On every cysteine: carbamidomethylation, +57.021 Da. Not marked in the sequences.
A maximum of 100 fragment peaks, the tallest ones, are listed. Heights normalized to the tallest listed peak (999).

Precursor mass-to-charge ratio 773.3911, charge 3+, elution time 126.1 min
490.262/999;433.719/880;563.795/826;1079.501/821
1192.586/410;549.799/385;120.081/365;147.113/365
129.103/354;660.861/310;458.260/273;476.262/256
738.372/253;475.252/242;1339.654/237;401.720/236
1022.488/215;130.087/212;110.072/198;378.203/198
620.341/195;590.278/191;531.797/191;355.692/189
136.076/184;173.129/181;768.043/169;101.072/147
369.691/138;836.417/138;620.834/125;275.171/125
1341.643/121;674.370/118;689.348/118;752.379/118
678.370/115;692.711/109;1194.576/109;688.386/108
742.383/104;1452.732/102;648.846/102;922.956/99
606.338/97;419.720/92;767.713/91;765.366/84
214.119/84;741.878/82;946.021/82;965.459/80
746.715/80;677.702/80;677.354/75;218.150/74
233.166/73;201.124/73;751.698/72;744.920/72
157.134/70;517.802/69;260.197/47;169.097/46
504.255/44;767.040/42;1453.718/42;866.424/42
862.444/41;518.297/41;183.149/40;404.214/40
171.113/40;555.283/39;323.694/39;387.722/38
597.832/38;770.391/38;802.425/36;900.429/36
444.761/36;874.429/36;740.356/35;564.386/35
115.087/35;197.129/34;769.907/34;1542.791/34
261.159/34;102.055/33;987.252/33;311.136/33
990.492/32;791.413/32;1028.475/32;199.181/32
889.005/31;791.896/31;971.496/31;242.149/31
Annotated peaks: y(1) +K at 147.11; y(2) +A at 218.15; y(3) +G at 275.17; y(4) +E at 404.21; y(5) +A at 475.25; y(6) +D at 590.28; y(7) +V at 689.35; y(8) +F at 836.42; y(9) +E at 965.46; y(10) +G at 1022.49; y(11) +G at 1079.50; y(12) +I at 1192.59; y(13) +F at 1339.65; y(14) +L at 1452.73; b(2) +TV at 201.12; b(4) +RM[+15.9949] at 504.26; b(6) +PH at 738.37; b(6)++ at 369.69; b(7) +Q at 866.42; b(7)++ at 433.72; b(8)++ +L at 490.26; b(9)++ +F at 563.80; b(10)++ +I at 620.34; b(11)++ +G at 648.85; b(12)++ +G at 677.35; b(13)++ +E at 741.88; y(1)-H2O at 129.10; y(1)-NH3 at 130.09; b(6)-CH4SO at 674.37; b(9)-NH3++ at 555.28; a(2) at 173.13; a(4) at 476.26; prec-NH3+++ at 767.71; int(IG) at 171.11; int(LF-CO) at 233.17; int(QL) at 242.15; int(LF) at 261.16; imm Q at 101.07; imm E at 102.06; imm H at 110.07; imm F at 120.08; b(13)++ isotope at 742.38; prec-NH3+++ isotope at 768.04
Matches:
1. TVRM[+15.9949]PHQLFIGGEFVDAEGAK 0.99
Calculated monoisotopic mass: 2317.1525 Da
Precursor error: -0.4 ppm
Explained intensity: 66%

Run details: The sample material stems from Homo sapiens. Experimental condition: method: Q Exactive, LC-MS/MS. The peptides result from digestion with trypsin. Peptide fragmentation: HCD.